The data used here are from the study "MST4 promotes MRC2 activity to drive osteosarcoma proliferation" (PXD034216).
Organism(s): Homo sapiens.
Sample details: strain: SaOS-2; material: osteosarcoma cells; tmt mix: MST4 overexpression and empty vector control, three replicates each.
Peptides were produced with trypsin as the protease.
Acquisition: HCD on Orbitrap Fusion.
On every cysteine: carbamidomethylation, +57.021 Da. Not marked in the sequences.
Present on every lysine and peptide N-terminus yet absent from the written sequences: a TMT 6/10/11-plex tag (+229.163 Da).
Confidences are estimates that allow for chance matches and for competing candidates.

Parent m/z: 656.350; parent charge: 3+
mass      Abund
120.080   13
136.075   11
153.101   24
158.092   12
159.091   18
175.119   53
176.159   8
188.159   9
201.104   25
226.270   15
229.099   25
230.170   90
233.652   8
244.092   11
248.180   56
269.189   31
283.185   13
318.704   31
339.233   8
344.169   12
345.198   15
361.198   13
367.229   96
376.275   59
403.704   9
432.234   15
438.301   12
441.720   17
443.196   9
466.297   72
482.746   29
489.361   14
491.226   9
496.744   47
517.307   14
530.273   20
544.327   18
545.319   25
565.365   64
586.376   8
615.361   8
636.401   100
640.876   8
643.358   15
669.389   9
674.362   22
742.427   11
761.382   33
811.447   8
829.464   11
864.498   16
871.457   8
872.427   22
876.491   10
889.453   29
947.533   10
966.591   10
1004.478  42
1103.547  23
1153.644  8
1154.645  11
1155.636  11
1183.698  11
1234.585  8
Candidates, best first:
#1 HVVAPMVDQSELAWR: 0.99
Elemental formula: C85[13C]4H140N23[15N]O24S | Intensity explained: 59% | Bond coverage: 13 of 14 | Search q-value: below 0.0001 | Protein match: tRNA-dihydrouridine(16/17) synthase [NAD(P)(+)]-like (DUS1L, Q6P1R4) | Species: Homo sapiens | Neutral mass: 1966.028 Da | Stretches of unproven order: Q9-S10
Fragment matches: 158.092 is y1-NH3, 159.091 is Imm-W, 175.119 is y1, 201.104 is int. PM-CO, 229.099 is int. PM, 230.170 is intact tag, 233.652 is b2++, 244.092 is int. DQ, 283.185 is b3++, 318.704 is b4++, 339.233 is a1, 344.169 is y2-NH3, 361.198 is y2, 367.229 is b1, 432.234 is y3, 438.301 is a2, 443.196 is int. PMVD, 466.297 is b2, 545.319 is y4, 565.365 is b3, 636.401 is b4, 674.362 is y5, 864.498 is b6, 872.427 is y7-NH3, 889.453 is y7, 1004.478 is y8, 1103.547 is y9, 1234.585 is y10